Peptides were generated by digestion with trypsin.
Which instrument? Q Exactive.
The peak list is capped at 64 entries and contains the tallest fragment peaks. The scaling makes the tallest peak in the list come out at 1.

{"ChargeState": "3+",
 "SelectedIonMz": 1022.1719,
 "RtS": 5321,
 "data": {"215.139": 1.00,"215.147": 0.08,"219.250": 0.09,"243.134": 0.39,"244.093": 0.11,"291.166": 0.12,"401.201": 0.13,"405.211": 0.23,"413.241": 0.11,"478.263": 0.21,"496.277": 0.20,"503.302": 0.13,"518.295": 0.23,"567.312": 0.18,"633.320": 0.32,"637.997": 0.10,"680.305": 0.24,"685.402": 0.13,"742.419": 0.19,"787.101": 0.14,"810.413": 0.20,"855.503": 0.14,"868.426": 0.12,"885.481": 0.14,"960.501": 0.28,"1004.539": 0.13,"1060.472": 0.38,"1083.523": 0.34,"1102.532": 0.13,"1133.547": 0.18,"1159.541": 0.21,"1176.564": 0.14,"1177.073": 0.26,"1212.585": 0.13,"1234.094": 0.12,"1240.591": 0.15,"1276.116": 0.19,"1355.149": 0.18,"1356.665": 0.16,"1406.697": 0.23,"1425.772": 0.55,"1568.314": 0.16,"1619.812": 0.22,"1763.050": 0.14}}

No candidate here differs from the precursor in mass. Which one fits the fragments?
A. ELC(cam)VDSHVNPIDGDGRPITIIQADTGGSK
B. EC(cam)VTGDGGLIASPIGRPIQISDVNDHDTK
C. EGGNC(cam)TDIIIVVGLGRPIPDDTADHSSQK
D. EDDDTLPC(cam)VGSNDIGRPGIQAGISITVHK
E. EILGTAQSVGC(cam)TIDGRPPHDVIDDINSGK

The answer is E, EILGTAQSVGC(cam)TIDGRPPHDVIDDINSGK.

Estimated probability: 0.99
Fragment ions: 215.139 a2+, 243.134 b2+, 291.166 y3+, 405.211 y4+, 413.241 b4+, 496.277 b5-H2O+, 518.295 y5+, 567.312 b6-H2O+, 633.320 y6+, 810.413 y15++, 960.501 y9+, 1083.523 y20++, 1102.532 b21++, 1176.564 y22++, 1177.073 y22++ M+1, 1212.585 y11+, 1240.591 y23++, 1276.116 y24++, 1355.149 y26++, 1406.697 y13+, 1619.812 y15+